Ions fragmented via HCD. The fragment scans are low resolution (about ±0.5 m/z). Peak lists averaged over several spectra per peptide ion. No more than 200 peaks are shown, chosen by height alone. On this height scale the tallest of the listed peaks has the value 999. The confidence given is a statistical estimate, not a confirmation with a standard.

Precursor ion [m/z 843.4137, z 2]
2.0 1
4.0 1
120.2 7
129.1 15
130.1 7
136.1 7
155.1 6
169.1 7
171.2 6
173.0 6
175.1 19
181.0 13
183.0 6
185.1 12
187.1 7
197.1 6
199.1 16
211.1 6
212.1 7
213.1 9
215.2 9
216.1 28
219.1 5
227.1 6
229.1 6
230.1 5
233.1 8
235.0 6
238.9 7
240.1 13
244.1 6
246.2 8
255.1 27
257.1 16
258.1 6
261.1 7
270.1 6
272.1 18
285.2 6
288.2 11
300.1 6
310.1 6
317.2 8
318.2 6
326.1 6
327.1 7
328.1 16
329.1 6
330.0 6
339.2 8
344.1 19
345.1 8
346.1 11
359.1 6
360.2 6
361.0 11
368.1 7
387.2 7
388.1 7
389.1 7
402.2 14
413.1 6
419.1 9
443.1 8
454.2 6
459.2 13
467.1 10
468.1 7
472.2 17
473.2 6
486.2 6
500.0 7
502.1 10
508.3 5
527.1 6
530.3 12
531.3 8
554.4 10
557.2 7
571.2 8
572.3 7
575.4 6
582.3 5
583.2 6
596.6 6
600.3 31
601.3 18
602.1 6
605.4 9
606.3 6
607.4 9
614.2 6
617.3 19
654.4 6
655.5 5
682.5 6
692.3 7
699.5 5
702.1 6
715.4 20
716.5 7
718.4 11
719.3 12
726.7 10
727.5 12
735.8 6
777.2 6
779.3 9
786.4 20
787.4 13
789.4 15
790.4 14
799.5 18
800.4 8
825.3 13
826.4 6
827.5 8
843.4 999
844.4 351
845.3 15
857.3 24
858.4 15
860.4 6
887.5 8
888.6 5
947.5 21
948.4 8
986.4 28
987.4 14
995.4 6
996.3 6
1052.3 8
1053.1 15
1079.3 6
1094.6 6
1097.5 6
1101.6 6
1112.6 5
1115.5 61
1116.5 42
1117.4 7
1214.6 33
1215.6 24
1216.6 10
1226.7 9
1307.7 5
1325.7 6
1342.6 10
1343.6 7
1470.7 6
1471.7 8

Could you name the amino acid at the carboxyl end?
It is arginine (R).

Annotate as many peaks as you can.
175.1	y1
199.1	b2-NH3
216.1	b2
229.1	y2-NH3
246.2	y2
300.1	y3-NH3
317.2	y3
326.1	b3-H2O
327.1	b3-NH3
344.1	b3
454.2	b4-H2O
459.2	y5
472.2	b4
473.2	b4 iso1
530.3	y6
571.2	b5
583.2	y7-H2O
601.3	y7
715.4	y8
716.5	y8 iso1
786.4	y9
787.4	y9 iso1
857.3	y10
858.4	y10 iso1
986.4	y11
987.4	y11 iso1
1097.5	y12-H2O
1115.5	y12
1116.5	y12 iso1
1214.6	y13
1215.6	y13 iso1
1342.6	y14
1343.6	y14 iso1
1470.7	y15

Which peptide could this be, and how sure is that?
{"SQQQVEEAANAAAAAAR": "99%"}

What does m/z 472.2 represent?
The signal at m/z 472.2 corresponds to b4, namely the first 4 residues (SQQQ), charge 1+.